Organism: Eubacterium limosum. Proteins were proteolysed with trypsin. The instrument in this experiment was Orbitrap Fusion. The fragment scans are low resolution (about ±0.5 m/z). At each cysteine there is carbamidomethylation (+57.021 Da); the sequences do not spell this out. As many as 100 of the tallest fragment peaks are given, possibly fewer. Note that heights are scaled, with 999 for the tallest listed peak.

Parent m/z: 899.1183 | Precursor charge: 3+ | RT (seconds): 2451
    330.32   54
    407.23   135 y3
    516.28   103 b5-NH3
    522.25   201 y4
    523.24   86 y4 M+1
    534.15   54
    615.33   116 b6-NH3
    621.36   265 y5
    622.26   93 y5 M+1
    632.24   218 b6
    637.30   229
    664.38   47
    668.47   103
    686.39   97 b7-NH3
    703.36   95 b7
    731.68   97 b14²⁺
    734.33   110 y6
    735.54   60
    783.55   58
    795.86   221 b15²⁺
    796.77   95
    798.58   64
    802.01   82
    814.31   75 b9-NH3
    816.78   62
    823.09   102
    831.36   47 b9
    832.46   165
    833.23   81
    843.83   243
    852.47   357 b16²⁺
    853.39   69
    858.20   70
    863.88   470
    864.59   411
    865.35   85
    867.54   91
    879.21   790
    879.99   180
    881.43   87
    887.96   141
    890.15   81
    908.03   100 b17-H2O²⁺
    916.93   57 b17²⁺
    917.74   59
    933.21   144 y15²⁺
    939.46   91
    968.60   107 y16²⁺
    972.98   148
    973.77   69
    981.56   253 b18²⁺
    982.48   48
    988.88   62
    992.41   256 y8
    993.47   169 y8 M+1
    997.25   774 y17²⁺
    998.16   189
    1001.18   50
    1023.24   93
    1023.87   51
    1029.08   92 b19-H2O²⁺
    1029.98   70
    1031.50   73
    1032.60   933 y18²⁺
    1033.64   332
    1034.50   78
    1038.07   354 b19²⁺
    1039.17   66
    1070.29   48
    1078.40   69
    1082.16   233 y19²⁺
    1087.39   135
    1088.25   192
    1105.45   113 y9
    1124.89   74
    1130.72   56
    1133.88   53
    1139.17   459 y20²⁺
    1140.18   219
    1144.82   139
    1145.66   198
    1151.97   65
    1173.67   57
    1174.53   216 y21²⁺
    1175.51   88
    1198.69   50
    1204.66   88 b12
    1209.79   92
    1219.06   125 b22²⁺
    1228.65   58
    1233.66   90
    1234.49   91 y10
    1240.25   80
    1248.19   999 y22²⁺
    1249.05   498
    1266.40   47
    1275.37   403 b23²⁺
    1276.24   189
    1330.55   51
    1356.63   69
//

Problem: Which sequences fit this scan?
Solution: VTFANVAGADEEKEELEEIVDFLK - 0.99